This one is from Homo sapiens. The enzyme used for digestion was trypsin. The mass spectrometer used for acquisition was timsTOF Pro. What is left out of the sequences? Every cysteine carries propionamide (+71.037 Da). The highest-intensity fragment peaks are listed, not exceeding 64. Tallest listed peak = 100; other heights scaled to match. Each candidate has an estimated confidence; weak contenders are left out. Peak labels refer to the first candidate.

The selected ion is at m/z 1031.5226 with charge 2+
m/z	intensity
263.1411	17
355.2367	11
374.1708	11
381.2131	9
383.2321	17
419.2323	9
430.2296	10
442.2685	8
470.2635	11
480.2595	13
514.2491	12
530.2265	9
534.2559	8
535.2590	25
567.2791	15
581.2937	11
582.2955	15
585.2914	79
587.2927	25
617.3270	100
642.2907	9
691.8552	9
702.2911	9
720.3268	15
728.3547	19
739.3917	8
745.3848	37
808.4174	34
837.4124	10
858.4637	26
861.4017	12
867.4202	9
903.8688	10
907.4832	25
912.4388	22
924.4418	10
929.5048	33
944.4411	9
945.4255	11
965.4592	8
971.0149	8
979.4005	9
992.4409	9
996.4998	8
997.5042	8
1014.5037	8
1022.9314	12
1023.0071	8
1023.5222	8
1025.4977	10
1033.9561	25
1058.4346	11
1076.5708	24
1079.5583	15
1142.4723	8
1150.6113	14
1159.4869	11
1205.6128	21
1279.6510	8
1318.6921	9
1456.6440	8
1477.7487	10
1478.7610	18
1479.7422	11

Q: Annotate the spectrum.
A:
- 381.21: y3
- 581.29: y5
- 808.42: y8
- 907.48: y9
- 1079.56: y11
- 1150.61: y12
- 1279.65: y13
- 1477.75: y15
- 739.39: y15++
- 383.23: b4
- 470.26: b5
- 585.29: b6
- 912.44: b9
- 567.28: b6-H2O
- 965.46: b10-H2O
- 355.24: a4
- 442.27: a5
- 1023.01: precursor-NH3++
- 514.25: int. PITSD

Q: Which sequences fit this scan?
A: APITSDPTEATAVGAVEASFK
Reliability: 0.99

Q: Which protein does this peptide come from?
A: Pyruvate kinase PKM (PKM, P14618), residues 402 to 422.

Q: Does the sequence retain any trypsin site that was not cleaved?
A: None present.